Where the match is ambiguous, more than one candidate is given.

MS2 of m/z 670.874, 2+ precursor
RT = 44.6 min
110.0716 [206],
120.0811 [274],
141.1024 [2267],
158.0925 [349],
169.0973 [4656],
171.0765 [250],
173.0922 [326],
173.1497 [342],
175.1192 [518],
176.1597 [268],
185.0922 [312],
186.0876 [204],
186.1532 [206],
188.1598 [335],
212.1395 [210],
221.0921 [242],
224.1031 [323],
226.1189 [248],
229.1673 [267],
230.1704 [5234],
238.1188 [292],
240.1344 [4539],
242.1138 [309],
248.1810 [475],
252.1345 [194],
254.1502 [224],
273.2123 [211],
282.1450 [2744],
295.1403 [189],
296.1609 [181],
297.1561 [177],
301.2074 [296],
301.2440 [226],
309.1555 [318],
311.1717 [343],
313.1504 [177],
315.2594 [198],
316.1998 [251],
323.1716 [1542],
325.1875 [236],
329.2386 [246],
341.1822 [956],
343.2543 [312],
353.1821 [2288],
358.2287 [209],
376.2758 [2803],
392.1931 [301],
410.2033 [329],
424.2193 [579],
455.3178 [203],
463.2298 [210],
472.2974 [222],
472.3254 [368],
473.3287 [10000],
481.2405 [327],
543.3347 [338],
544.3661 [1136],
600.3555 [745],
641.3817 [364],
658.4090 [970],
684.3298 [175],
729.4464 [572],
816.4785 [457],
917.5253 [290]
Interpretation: [+42.0106]-AAPAATSANAPK[+229.1629] (confident, 99%)
Mods: acetylation on the N-terminus and a TMT 6/10/11-plex tag on K12
Chemical formula: C55[13C]4H98N15[15N]O19
Monoisotopic mass: 1339.7299 Da
Matched intensity: 77%
Bond coverage: 10 of 11
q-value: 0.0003
Observed mass: 1339.733 Da
Order not fixed by the main ion series: A1-A2
Peak assignments:
141.1024 internal AP-CO
158.0925 internal AN-CO
169.0973 internal AP
173.0922 internal AT
185.0922 b2+
186.0876 internal AN
230.1704 cleaved tag
240.1344 internal APA
254.1502 a3+
282.1450 b3+
311.1717 internal APAA
325.1875 a4+
341.1822 internal PAAT
353.1821 b4+
376.2758 y1+
424.2193 b5+
455.3178 y2-H2O+
473.3287 y2+
544.3661 y3+
641.3817 y4-NH3+
658.4090 y4+
729.4464 y5+
816.4785 y6+
917.5253 y7+

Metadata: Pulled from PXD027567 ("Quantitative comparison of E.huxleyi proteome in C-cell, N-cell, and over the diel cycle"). The sample originates from Emiliania huxleyi. The peptides result from digestion with trypsin. Acquisition: HCD on Q Exactive HF.